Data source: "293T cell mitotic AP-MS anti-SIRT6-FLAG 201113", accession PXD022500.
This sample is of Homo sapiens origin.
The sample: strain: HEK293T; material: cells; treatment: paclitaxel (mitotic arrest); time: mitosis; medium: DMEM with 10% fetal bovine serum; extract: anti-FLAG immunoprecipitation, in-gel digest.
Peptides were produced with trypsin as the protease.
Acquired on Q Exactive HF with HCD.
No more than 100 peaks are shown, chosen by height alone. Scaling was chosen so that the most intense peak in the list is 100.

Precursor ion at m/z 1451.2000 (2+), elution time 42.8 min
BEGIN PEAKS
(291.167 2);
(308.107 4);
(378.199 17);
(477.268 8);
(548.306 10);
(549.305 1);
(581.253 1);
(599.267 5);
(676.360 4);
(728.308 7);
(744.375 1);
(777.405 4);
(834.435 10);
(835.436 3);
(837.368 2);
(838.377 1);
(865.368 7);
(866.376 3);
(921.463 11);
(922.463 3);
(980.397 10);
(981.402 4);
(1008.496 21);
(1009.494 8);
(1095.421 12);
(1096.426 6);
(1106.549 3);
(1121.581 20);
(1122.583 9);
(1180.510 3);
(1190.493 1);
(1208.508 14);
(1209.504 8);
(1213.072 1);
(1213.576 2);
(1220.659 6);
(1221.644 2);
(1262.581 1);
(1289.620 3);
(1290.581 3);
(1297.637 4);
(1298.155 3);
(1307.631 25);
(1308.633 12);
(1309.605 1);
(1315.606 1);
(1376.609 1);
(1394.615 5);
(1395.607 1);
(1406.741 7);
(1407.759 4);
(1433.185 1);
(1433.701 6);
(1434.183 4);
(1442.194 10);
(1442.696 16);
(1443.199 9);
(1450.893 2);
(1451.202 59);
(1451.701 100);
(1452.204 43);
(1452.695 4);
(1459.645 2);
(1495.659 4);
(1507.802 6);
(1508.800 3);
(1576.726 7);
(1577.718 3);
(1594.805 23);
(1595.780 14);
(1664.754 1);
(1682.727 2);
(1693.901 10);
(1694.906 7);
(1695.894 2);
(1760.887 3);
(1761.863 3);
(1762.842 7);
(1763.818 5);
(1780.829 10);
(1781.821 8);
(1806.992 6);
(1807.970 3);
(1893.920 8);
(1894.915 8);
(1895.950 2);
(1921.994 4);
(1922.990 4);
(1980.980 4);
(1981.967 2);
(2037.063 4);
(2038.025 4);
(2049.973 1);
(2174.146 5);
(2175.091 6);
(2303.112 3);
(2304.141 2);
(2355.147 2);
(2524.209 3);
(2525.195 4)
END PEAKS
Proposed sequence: FC(cam)KYEHDDIVSTVSVLSSGTQAVSGSK (firm)
PTMs: carbamidomethylation on C2
Precursor error: -0.3 ppm
Explained intensity: 79%
Source protein: Methylosome protein WDR77 (WDR77, Q9BQA1)
Position in protein: 119-145
Observed mass: 2900.385 Da
Matched peaks:
* 1451.701 = prec++ iso1
* 1451.202 = prec++
* 1452.204 = prec++ iso2
* 1008.496 = y11+
* 1121.581 = y12+
* 378.199 = y4+
* 1442.696 = prec-H2O++ iso1
* 1208.508 = b9+
* 1095.421 = b8+
* 921.463 = y10+
* 1442.194 = prec-H2O++
* 834.435 = y9+
* 1693.901 = y18+
* 980.397 = b7+
* 548.306 = y6+
* 1780.829 = b15+
* 1443.199 = prec-H2O++ iso2
* 1122.583 = y12+ iso1
* 1894.915 = b16+ iso1
* 1893.920 = b16+
* 1209.504 = b9+ iso1
* 1009.494 = y11+ iso1
* 477.268 = y5+
* 1781.821 = b15+ iso1
* 865.368 = b6+
* 728.308 = b5+
* 1694.906 = y18+ iso1
* 1406.741 = y15+
* 1576.726 = b13-H2O+
* 1096.426 = b8+ iso1
* 1507.802 = y16+
* 1220.659 = y13+
* 1806.992 = y19+
* 1763.818 = b15-NH3+
* 599.267 = b4+
* 1394.615 = b11+
* 2037.063 = y21+
* 2525.195 = b23+ iso1
* 1922.990 = y20+ iso1
* 1495.659 = b12+
* 1452.695 = prec++ iso3
* 676.360 = y7+
* 1297.637 = y25++
* 308.107 = b2+
* 777.405 = y8+
* 1921.994 = y20+
* 981.402 = b7+ iso1
* 2524.209 = b23+
* 1508.800 = y16+ iso1
* 922.463 = y10+ iso1
* 1577.718 = b13-H2O+ iso1
* 866.376 = b6+ iso1
* 2303.112 = y23+
* 1180.510 = a9+
* 835.436 = y9+ iso1
* 837.368 = a6+
* 1213.576 = b22++ iso1
* 291.167 = y3+
* 1190.493 = b9-H2O+
* 2049.973 = b18-H2O+
* 1213.072 = b22++
* 1376.609 = b11-H2O+
* 1395.607 = b11+ iso1
* 581.253 = b4-H2O+
* 549.305 = y6+ iso1
* 838.377 = a6+ iso1